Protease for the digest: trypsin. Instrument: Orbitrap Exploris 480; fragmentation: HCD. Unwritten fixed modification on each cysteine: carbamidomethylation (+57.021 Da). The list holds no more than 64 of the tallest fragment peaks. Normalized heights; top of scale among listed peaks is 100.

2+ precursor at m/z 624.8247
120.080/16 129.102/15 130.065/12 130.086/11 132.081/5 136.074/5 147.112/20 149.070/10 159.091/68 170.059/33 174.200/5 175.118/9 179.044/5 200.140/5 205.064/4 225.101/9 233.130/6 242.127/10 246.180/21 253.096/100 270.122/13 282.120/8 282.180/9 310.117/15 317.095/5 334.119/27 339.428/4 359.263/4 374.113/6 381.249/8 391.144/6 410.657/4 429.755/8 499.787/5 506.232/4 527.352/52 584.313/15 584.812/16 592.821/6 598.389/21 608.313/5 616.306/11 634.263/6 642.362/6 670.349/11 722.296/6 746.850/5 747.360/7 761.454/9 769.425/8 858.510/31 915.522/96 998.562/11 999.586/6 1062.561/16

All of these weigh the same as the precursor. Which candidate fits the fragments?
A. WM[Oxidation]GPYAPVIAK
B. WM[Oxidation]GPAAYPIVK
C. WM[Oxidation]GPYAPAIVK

WM[Oxidation]GPYAPAIVK, listed as C. Matched b and y ions stand at 11 for A, 10 for B and 13 for C.

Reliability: very strong
Marked peaks:
m/z 147.112: y1+
m/z 246.180: y2+
m/z 359.263: y3+
m/z 527.352: y5+
m/z 598.389: y6+
m/z 761.454: y7+
m/z 858.510: y8+
m/z 429.755: y8++
m/z 915.522: y9+
m/z 1062.561: y10+
m/z 334.119: b2+
m/z 391.144: b3+
m/z 722.296: b6+
m/z 129.102: y1-H2O+
m/z 130.086: y1-NH3+
m/z 998.562: y10-CH4SO+
m/z 270.122: b2-CH4SO+
m/z 592.821: precursor-CH4SO++
m/z 616.306: precursor-NH3++
m/z 205.064: int M[Oxidation]G
m/z 282.180: int PAI
m/z 381.249: int PAIV
m/z 136.074: immonium Y
m/z 159.091: immonium W